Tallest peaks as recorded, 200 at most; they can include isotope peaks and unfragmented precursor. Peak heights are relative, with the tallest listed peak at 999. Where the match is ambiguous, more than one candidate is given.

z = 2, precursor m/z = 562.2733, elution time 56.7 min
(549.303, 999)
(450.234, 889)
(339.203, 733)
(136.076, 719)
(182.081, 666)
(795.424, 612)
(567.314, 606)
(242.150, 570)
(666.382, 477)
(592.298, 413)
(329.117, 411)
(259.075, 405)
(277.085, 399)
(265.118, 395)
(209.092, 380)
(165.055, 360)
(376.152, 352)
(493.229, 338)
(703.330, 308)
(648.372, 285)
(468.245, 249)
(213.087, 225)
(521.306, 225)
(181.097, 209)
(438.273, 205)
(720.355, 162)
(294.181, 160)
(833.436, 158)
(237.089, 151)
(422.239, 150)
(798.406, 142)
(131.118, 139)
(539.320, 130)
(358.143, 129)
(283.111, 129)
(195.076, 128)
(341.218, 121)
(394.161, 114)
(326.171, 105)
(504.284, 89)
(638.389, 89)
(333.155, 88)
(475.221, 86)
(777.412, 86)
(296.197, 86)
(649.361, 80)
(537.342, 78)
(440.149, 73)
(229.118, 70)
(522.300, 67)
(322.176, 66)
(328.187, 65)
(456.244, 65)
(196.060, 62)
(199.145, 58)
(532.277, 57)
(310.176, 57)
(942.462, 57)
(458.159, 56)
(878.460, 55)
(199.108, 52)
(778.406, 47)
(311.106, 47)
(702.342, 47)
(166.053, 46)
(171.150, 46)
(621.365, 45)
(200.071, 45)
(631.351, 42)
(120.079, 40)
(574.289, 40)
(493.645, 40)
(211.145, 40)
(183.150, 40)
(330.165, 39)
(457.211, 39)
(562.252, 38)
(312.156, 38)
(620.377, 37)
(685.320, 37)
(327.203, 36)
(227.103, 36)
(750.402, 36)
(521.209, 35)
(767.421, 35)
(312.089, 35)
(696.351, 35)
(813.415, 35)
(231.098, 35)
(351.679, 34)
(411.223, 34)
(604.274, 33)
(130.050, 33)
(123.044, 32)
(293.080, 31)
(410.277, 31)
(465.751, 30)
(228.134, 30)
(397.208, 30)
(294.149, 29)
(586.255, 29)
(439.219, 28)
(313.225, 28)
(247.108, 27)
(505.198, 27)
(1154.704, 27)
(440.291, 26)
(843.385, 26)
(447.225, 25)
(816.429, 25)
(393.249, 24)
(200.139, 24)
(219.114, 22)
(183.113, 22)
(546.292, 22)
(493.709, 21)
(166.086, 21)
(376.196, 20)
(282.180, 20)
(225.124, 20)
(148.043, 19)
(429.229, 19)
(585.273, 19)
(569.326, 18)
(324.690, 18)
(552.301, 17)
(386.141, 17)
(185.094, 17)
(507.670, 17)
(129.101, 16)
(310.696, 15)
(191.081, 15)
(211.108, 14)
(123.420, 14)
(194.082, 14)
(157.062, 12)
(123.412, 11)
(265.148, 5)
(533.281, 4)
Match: EPLQVVEM[Oxidation]Y
P(correct): 0.99
Calculated mass: 1122.5267 Da
Error: +4.7 ppm
Explained intensity: 72%
Bond coverage: 6 of 8
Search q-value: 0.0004
Organism: Homo sapiens
Neutral mass: 1122.532 Da
Identified fragments: y_1 (182.081), y_2 (329.117), y_3 (458.159), b_2 (227.103), b_4 (468.245), b_5 (567.314), b_6 (666.382), b_7 (795.424), b_8 (942.462), y_2-CH4SO (265.118), y_2-H2O (311.106), y_3-CH4SO (394.161), y_3-H2O (440.149), y_4-CH4SO (493.229), y_5-CH4SO (592.298), y_6-CH4SO (720.355), y_7-CH4SO (833.436), b_2-H2O (209.092), b_3-H2O (322.176), b_4-H2O (450.234), b_5-H2O (549.303), b_6-H2O (648.372), b_6-NH3 (649.361), b_7-H2O (777.412), b_7-NH3 (778.406), b_8-CH4SO (878.460), a_2 (199.108), a_5 (539.320), a_6 (638.389), internal VV-CO (171.150), internal PL-CO (183.150), internal VV (199.145), internal QV-CO (200.139), internal VE-H2O (211.108), internal PL (211.145), internal QV (228.134), internal VE (229.118), internal LQ (242.150), internal EM[Oxidation]-H2O (259.075), internal EM[Oxidation] (277.085), internal VVE-H2O (310.176), internal QVV (327.203), internal VVE (328.187), internal PLQ (339.203), internal LQV (341.218), internal VEM[Oxidation]-H2O (358.143), internal VEM[Oxidation] (376.152), internal PLQV (438.273), internal QVVE (456.244), internal VVEM[Oxidation] (475.221), internal PLQVV (537.342), imm Y (136.076)

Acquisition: organism=Homo sapiens. Conditions of this sample: strain: C1R.B*35:01; material: B-lymphoblastoid cells; genotype: transfected with HLA-B*35:01; treatment: uninfected; extract: HLA class I peptides immunopurified with W6/32 antibody; fraction: pool 4. Proteolytic digestion was not part of the sample preparation. The experiment used Q Exactive as its mass spectrometer.